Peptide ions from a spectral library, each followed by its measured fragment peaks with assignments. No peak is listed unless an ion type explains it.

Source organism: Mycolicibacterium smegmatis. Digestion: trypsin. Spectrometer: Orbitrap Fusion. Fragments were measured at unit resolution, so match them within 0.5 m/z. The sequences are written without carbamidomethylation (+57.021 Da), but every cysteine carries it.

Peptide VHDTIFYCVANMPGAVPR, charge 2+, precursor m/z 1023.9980
136.1 289 immonium Y
157.1 292 y1-H2O
175.2 707 y1
209.1 260 a2
237.2 999 b2
272.3 551 y2
334.1 269 b3-H2O
352.2 640 b3
435.2 302 b4-H2O
453.2 599 b4
566.3 646 b5
596.4 700 y6
713.3 346 b6
727.6 294 y7
841.6 285 y8
876.3 194 b7
912.5 375 y9
1011.4 409 y10
1171.5 553 y11
1334.6 493 y12
Probability correct: 99%